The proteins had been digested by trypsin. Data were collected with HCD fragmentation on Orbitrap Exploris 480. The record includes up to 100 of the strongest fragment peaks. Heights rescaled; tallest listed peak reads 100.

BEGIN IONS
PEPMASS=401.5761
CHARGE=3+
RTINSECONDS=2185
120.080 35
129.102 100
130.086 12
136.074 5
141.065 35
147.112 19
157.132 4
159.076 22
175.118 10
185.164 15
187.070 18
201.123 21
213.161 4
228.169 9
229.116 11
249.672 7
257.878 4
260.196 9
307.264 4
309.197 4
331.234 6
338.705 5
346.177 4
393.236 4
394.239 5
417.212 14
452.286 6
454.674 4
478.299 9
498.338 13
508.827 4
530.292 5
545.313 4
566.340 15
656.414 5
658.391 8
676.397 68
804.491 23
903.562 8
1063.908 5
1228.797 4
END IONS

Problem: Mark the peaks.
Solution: y1 +K at 147.112; y2 +L at 260.196; y3 +A at 331.234; y4 +F at 478.299; y6 +PT at 676.397; y6^2 at 338.705; y7 +K at 804.491; y8 +V at 903.562; y8^2 at 452.286; y9^2 +I at 508.827; y10^2 +D at 566.340; b2 +AD at 187.070; y1-H2O at 129.102; y1-NH3 at 130.086; y6-H2O at 658.391; y7-NH3^2 at 394.239; a2 at 159.076; internal DI-CO at 201.123; internal VK at 228.169; internal DI at 229.116; internal PTF at 346.177; internal PTFA at 417.212; internal PTFAL at 530.292; F immonium at 120.080

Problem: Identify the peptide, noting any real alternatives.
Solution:
- ADIVKPTFALK (0.99)

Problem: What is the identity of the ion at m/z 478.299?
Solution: It is y4 at m/z 478.299: the last 4 residues (FALK), charge 1+.

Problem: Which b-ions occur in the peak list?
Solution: b2.

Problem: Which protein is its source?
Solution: GPN-loop GTPase 1 (gop-2, P46577), residues 202 to 212.

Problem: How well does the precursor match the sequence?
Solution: Calculated m/z: 401.5763; error: -0.5 ppm.